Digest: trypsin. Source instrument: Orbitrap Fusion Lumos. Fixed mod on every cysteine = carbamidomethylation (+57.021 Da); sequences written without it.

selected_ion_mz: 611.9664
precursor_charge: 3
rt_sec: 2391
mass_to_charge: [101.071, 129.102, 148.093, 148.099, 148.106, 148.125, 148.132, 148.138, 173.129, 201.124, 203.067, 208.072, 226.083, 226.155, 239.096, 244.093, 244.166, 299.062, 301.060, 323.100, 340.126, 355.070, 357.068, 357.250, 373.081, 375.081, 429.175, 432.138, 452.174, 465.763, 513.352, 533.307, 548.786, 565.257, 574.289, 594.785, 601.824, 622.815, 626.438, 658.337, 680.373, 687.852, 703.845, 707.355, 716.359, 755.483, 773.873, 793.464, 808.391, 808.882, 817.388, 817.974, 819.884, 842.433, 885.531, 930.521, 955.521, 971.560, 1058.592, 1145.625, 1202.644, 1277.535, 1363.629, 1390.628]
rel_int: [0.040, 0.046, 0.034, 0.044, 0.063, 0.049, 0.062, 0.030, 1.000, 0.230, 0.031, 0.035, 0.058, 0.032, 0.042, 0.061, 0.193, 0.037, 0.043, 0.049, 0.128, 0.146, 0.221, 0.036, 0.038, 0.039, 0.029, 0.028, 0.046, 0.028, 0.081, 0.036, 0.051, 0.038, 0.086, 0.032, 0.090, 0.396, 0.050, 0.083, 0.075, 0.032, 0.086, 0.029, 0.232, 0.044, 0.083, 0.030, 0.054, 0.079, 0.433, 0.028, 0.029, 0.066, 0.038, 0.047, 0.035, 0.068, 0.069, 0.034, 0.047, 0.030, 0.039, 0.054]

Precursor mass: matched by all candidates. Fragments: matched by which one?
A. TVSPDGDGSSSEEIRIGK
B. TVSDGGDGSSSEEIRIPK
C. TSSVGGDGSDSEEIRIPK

The answer is B, TVSDGGDGSSSEEIRIPK. The number of matched b and y ions is 3 for A, 15 for B and 6 for C.

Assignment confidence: firm, 99%
Peak annotations:
129.10  y1-18
173.13  a2
201.12  b2
203.07  int(SD)
226.16  y2-18
244.17  y2
357.25  y3
513.35  y4
601.82  y11(2+)
626.44  y5
687.85  y13(2+)
707.36  y14-18(2+)
716.36  y14(2+)
755.48  y6
773.87  y15(2+)
808.39  y16-18(2+)
808.88  y16-17(2+)
817.39  y16(2+)
971.56  y8
1058.59  y9
1145.63  y10
1202.64  y11